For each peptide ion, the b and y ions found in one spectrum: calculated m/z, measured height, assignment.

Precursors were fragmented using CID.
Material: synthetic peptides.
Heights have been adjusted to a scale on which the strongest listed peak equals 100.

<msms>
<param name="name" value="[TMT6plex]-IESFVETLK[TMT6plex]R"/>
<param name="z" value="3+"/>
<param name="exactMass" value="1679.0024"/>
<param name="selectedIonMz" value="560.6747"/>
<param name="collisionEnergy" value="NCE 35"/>
<msms>
  <ion mass="175.12" ab="8" ann="y1"/>
  <ion mass="323.23" ab="4" ann="y3++"/>
  <ion mass="343.25" ab="10" ann="b1"/>
  <ion mass="373.76" ab="100" ann="y4++"/>
  <ion mass="438.28" ab="4" ann="y5++"/>
  <ion mass="472.30" ab="29" ann="b2"/>
  <ion mass="487.81" ab="4" ann="y6++"/>
  <ion mass="532.38" ab="7" ann="y2"/>
  <ion mass="604.86" ab="35" ann="y8++"/>
  <ion mass="645.46" ab="2" ann="y3"/>
  <ion mass="669.38" ab="40" ann="y9++"/>
  <ion mass="706.40" ab="40" ann="b4"/>
  <ion mass="746.51" ab="8" ann="y4"/>
  <ion mass="753.45" ab="92" ann="b9++"/>
  <ion mass="805.47" ab="25" ann="b5"/>
  <ion mass="875.55" ab="6" ann="y5"/>
  <ion mass="934.51" ab="44" ann="b6"/>
  <ion mass="974.62" ab="2" ann="y6"/>
  <ion mass="1035.56" ab="5" ann="b7"/>
  <ion mass="1148.64" ab="2" ann="b8"/>
  <ion mass="1208.72" ab="1" ann="y8"/>
</msms>
</msms>

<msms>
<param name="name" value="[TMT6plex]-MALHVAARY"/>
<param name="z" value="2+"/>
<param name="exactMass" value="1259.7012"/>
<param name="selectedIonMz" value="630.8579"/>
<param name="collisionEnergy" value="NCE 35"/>
<msms>
  <ion mass="338.18" ab="3" ann="y2"/>
  <ion mass="341.70" ab="29" ann="b4++"/>
  <ion mass="358.70" ab="8" ann="y6++"/>
  <ion mass="361.21" ab="18" ann="b1"/>
  <ion mass="391.23" ab="21" ann="b5++"/>
  <ion mass="409.22" ab="6" ann="y3"/>
  <ion mass="426.75" ab="28" ann="b6++"/>
  <ion mass="432.25" ab="26" ann="b2"/>
  <ion mass="450.76" ab="2" ann="y8++"/>
  <ion mass="462.27" ab="29" ann="b7++"/>
  <ion mass="480.26" ab="13" ann="y4"/>
  <ion mass="540.32" ab="100" ann="b8++"/>
  <ion mass="545.33" ab="36" ann="b3"/>
  <ion mass="579.32" ab="13" ann="y5"/>
  <ion mass="682.39" ab="30" ann="b4"/>
  <ion mass="716.38" ab="31" ann="y6"/>
  <ion mass="781.46" ab="21" ann="b5"/>
  <ion mass="829.47" ab="19" ann="y7"/>
  <ion mass="852.50" ab="11" ann="b6"/>
  <ion mass="900.51" ab="33" ann="y8"/>
  <ion mass="923.53" ab="10" ann="b7"/>
  <ion mass="1079.63" ab="1" ann="b8"/>
</msms>
</msms>

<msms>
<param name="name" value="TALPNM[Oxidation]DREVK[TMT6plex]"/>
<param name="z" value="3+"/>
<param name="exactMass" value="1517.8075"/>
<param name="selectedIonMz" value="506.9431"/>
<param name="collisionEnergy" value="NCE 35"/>
<msms>
  <ion mass="173.09" ab="4" ann="b2"/>
  <ion mass="286.18" ab="6" ann="b3"/>
  <ion mass="376.28" ab="2" ann="y1"/>
  <ion mass="475.34" ab="2" ann="y2"/>
  <ion mass="568.80" ab="1" ann="y7++"/>
  <ion mass="572.28" ab="1" ann="b10++"/>
  <ion mass="617.33" ab="100" ann="y8++"/>
  <ion mass="673.87" ab="16" ann="y9++"/>
</msms>
</msms>

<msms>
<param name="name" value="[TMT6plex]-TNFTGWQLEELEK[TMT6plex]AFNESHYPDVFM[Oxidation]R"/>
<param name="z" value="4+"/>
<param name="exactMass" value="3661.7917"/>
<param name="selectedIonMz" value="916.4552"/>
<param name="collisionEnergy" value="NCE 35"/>
<msms>
  <ion mass="445.26" ab="5" ann="b2"/>
  <ion mass="469.22" ab="12" ann="y3"/>
  <ion mass="472.22" ab="2" ann="y7++"/>
  <ion mass="540.75" ab="5" ann="y8++"/>
  <ion mass="543.58" ab="2" ann="y13+++"/>
  <ion mass="568.29" ab="18" ann="y4"/>
  <ion mass="584.27" ab="5" ann="y9++"/>
  <ion mass="592.33" ab="5" ann="b3"/>
  <ion mass="648.79" ab="5" ann="y10++"/>
  <ion mass="662.66" ab="5" ann="y14+++"/>
  <ion mass="683.32" ab="2" ann="y5"/>
  <ion mass="693.38" ab="12" ann="b4"/>
  <ion mass="743.37" ab="5" ann="y16+++"/>
  <ion mass="750.40" ab="25" ann="b5"/>
  <ion mass="779.34" ab="5" ann="y12++"/>
  <ion mass="780.37" ab="73" ann="y6"/>
  <ion mass="786.39" ab="8" ann="y17+++"/>
  <ion mass="814.86" ab="8" ann="y13++"/>
  <ion mass="829.40" ab="5" ann="y18+++"/>
  <ion mass="867.09" ab="8" ann="y19+++"/>
  <ion mass="907.46" ab="18" ann="b19+++"/>
  <ion mass="936.48" ab="15" ann="b6"/>
  <ion mass="943.43" ab="25" ann="y7"/>
  <ion mass="961.82" ab="100" ann="b20+++"/>
  <ion mass="971.81" ab="2" ann="y21+++"/>
  <ion mass="990.81" ab="2" ann="y22+++"/>
  <ion mass="993.49" ab="10" ann="y14++"/>
  <ion mass="994.17" ab="8" ann="b21+++"/>
  <ion mass="1018.05" ab="20" ann="b13++"/>
  <ion mass="1024.50" ab="5" ann="y23+++"/>
  <ion mass="1032.51" ab="70" ann="b22+++"/>
  <ion mass="1053.57" ab="18" ann="b14++"/>
  <ion mass="1058.01" ab="8" ann="y15++"/>
  <ion mass="1064.54" ab="18" ann="b7"/>
  <ion mass="1065.53" ab="18" ann="b23+++"/>
  <ion mass="1073.52" ab="5" ann="y24+++"/>
  <ion mass="1080.49" ab="8" ann="y8"/>
  <ion mass="1111.53" ab="5" ann="y25+++"/>
  <ion mass="1114.55" ab="18" ann="y16++"/>
  <ion mass="1127.10" ab="52" ann="b15++"/>
  <ion mass="1163.57" ab="12" ann="b25+++"/>
  <ion mass="1167.53" ab="8" ann="y9"/>
  <ion mass="1177.62" ab="10" ann="b8"/>
  <ion mass="1179.08" ab="10" ann="y17++"/>
  <ion mass="1184.12" ab="12" ann="b16++"/>
  <ion mass="1243.60" ab="12" ann="y18++"/>
  <ion mass="1248.64" ab="43" ann="b17++"/>
  <ion mass="1292.16" ab="45" ann="b18++"/>
  <ion mass="1296.57" ab="12" ann="y10"/>
  <ion mass="1300.14" ab="8" ann="y19++"/>
  <ion mass="1306.66" ab="5" ann="b9"/>
  <ion mass="1360.69" ab="2" ann="b19++"/>
  <ion mass="1364.17" ab="2" ann="y20++"/>
  <ion mass="1410.61" ab="5" ann="y11"/>
  <ion mass="1435.71" ab="5" ann="b10"/>
  <ion mass="1677.83" ab="5" ann="b12"/>
</msms>
</msms>

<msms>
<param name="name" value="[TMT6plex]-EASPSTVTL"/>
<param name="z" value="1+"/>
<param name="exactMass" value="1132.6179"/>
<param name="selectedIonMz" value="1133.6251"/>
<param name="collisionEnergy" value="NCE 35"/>
<msms>
  <ion mass="359.21" ab="8" ann="b1"/>
  <ion mass="430.25" ab="13" ann="b2"/>
  <ion mass="517.28" ab="40" ann="b3"/>
  <ion mass="614.33" ab="2" ann="b4"/>
  <ion mass="617.35" ab="6" ann="y6"/>
  <ion mass="701.37" ab="11" ann="b5"/>
  <ion mass="704.38" ab="2" ann="y7"/>
  <ion mass="775.42" ab="2" ann="y8"/>
  <ion mass="802.41" ab="47" ann="b6"/>
  <ion mass="901.48" ab="100" ann="b7"/>
  <ion mass="1002.53" ab="57" ann="b8"/>
</msms>
</msms>

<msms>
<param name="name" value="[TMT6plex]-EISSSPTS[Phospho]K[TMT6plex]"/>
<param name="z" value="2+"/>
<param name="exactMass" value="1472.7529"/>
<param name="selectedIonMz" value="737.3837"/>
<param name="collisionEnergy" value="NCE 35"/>
<msms>
  <ion mass="359.21" ab="47" ann="b1"/>
  <ion mass="371.19" ab="3" ann="y4++"/>
  <ion mass="376.28" ab="100" ann="y1"/>
  <ion mass="414.71" ab="5" ann="y5++"/>
  <ion mass="458.22" ab="5" ann="y6++"/>
  <ion mass="472.30" ab="77" ann="b2"/>
  <ion mass="501.74" ab="7" ann="y7++"/>
  <ion mass="543.27" ab="18" ann="y2"/>
  <ion mass="558.28" ab="17" ann="y8++"/>
  <ion mass="559.33" ab="35" ann="b3"/>
  <ion mass="644.32" ab="37" ann="y3"/>
  <ion mass="646.36" ab="61" ann="b4"/>
  <ion mass="741.37" ab="8" ann="y4"/>
  <ion mass="828.41" ab="14" ann="y5"/>
  <ion mass="830.45" ab="16" ann="b6"/>
  <ion mass="915.44" ab="11" ann="y6"/>
  <ion mass="931.49" ab="27" ann="b7"/>
  <ion mass="1002.47" ab="37" ann="y7"/>
  <ion mass="1098.49" ab="20" ann="b8"/>
  <ion mass="1115.55" ab="16" ann="y8"/>
</msms>
</msms>

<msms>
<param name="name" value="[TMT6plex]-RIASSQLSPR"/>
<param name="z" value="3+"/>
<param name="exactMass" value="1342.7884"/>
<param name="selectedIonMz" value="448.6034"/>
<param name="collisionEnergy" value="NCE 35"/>
<msms>
  <ion mass="175.12" ab="15" ann="y1"/>
  <ion mass="193.64" ab="8" ann="b1++"/>
  <ion mass="236.65" ab="2" ann="y4++"/>
  <ion mass="250.18" ab="5" ann="b2++"/>
  <ion mass="272.17" ab="16" ann="y2"/>
  <ion mass="285.70" ab="6" ann="b3++"/>
  <ion mass="329.22" ab="13" ann="b4++"/>
  <ion mass="344.19" ab="6" ann="y6++"/>
  <ion mass="359.20" ab="40" ann="y3"/>
  <ion mass="372.73" ab="13" ann="b5++"/>
  <ion mass="386.27" ab="8" ann="b1"/>
  <ion mass="387.71" ab="6" ann="y7++"/>
  <ion mass="423.23" ab="20" ann="y8++"/>
  <ion mass="436.76" ab="58" ann="b6++"/>
  <ion mass="472.29" ab="43" ann="y4"/>
  <ion mass="479.77" ab="20" ann="y9++"/>
  <ion mass="493.30" ab="43" ann="b7++"/>
  <ion mass="499.36" ab="3" ann="b2"/>
  <ion mass="536.82" ab="100" ann="b8++"/>
  <ion mass="570.39" ab="22" ann="b3"/>
  <ion mass="585.35" ab="22" ann="b9++"/>
  <ion mass="600.35" ab="16" ann="y5"/>
  <ion mass="657.42" ab="2" ann="b4"/>
  <ion mass="687.38" ab="11" ann="y6"/>
  <ion mass="744.46" ab="3" ann="b5"/>
  <ion mass="774.41" ab="7" ann="y7"/>
  <ion mass="845.45" ab="3" ann="y8"/>
  <ion mass="872.52" ab="5" ann="b6"/>
  <ion mass="958.53" ab="3" ann="y9"/>
  <ion mass="985.60" ab="1" ann="b7"/>
  <ion mass="1072.63" ab="1" ann="b8"/>
</msms>
</msms>